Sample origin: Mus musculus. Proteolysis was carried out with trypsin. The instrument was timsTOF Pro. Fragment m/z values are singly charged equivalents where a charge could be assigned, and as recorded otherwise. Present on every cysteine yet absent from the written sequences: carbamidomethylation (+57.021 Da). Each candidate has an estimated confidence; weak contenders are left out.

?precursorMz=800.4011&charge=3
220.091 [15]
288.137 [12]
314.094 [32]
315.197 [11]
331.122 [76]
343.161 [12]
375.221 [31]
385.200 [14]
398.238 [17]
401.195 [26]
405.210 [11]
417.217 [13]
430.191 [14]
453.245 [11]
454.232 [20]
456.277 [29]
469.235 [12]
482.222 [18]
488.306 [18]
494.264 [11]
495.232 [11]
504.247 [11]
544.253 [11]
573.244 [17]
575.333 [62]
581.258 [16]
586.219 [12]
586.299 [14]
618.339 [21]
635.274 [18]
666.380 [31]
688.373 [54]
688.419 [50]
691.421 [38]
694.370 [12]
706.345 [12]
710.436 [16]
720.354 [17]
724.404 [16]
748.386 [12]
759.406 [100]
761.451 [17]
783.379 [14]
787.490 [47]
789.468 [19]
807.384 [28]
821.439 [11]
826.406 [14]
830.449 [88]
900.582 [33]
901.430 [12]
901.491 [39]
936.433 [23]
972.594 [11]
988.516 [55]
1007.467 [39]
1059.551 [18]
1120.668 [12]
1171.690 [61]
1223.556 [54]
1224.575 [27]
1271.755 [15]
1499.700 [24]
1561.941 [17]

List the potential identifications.
KN[+0.9840]FESLSEAFSVASAAAALSQNR (confidence 90%)

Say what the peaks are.
405.210  AFSV internal
417.217  y3
495.232  b9-18(2+)
504.247  y4
688.373  y6
706.345  b13(2+)
720.354  b6
759.406  y7
807.384  b7
830.449  y8
901.491  y9
936.433  b8
988.516  y10
1007.467  b9
1059.551  y11
1223.556  b11-18

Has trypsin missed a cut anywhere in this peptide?
The missed-cleavage count is 1, with no cut after K1.

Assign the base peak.
The ion at m/z 759.406 is y7, corresponding to the last 7 residues (AALSQNR), charge 1+.